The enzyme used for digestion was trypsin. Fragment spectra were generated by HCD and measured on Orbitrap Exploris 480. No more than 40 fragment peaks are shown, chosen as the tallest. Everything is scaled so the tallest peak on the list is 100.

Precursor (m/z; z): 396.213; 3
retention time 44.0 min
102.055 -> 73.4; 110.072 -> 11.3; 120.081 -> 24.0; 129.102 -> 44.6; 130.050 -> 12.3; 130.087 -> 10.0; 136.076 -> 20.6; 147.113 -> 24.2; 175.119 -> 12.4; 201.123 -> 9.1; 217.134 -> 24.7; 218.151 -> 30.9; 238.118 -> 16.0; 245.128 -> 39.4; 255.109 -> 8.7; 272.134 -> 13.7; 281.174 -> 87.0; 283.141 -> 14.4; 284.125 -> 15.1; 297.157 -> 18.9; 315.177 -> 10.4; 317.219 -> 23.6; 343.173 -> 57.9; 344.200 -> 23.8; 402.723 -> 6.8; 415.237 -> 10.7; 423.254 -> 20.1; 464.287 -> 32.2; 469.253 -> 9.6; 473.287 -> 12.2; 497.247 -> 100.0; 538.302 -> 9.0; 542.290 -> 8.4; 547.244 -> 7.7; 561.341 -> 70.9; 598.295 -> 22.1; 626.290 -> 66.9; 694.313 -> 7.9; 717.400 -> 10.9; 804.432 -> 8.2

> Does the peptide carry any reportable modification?
No.

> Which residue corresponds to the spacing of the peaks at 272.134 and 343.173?
A gap of 71.039 fits alanine (A), residue mass 71.037.

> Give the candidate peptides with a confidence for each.
DRAPGEPFVAK
Conf.: near certain

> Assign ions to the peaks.
imm(E) at 102.055; imm(F) at 120.081; y1-H2O at 129.102; y1-NH3 at 130.087; y1 at 147.113; y2-NH3 at 201.123; int(PF-CO) at 217.134; y2 at 218.151; int(PF) at 245.128; b2-NH3 at 255.109; b2 at 272.134; y5²⁺ at 281.174; int(PGE) at 284.125; a3 at 315.177; y3 at 317.219; b3 at 343.173; int(PFV) at 344.200; int(PFVA) at 415.237; y4 at 464.287; a5 at 469.253; b5 at 497.247; y5 at 561.341; a6 at 598.295; b6 at 626.290

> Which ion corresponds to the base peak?
That's b5 at m/z 497.247, in other words the first 5 residues (DRAPG), charge 1+.

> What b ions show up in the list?
b2, b3, b5 and b6.

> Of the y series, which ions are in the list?
y1, y2, y3, y4 and y5.

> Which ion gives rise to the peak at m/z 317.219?
That's y3 at m/z 317.219, in other words the last 3 residues (VAK), charge 1+.